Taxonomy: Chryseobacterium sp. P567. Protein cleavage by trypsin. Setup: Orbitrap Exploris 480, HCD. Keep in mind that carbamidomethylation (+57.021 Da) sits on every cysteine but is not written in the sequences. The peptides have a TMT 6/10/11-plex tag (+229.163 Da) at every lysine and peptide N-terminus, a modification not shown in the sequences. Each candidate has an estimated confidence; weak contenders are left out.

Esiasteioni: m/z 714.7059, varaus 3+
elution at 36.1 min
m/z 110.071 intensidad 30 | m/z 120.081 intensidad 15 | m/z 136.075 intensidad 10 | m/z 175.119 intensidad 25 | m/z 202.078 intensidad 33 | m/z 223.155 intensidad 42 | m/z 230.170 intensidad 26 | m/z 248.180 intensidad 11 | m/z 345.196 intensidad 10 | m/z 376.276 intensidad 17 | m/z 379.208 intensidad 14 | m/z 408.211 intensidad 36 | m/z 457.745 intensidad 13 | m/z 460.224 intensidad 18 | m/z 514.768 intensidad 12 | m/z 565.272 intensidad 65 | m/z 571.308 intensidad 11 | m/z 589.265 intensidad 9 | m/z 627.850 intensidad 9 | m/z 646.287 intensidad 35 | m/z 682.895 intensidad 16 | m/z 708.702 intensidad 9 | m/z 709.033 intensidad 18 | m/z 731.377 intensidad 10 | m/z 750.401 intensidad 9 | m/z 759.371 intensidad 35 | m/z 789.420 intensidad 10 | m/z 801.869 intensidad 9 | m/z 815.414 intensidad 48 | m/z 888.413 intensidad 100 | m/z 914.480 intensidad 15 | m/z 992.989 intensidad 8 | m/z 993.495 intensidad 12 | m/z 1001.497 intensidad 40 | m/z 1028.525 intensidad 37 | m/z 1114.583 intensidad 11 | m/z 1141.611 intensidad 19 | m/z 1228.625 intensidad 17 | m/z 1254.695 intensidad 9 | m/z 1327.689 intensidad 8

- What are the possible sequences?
  DDEGLEIINVHGEGFRL (prob. 99%)

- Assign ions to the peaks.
  y7 at 815.414, y7^2 at 408.211, y8 at 914.480, y8^2 at 457.745, y9 at 1028.525, y9^2 at 514.768, y10 at 1141.611, y10^2 at 571.308, y11 at 1254.695, y11^2 at 627.850, b1 at 345.196, b2 at 460.224, b3 at 589.265, b4 at 646.287, b5 at 759.371, b6 at 888.413, b7 at 1001.497, b8 at 1114.583, b9 at 1228.625, b10 at 1327.689, a5 at 731.377, prec-H2O^3 at 708.702, prec-NH3^3 at 709.033, immonium H at 110.071, immonium F at 120.081, cleaved tag at 230.170

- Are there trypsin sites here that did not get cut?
  Total missed: 1 (after R16).

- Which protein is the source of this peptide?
  DNA-binding response regulator (AOB46_08200, A0A0N0ZXA0, Chryseobacterium indologenes), residues 208 to 224 (other genes whose proteins hold it: 1).

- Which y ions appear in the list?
  y7, y8, y9, y10 and y11.

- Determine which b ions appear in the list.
  b1, b2, b3, b4, b5, b6, b7, b8, b9 and b10.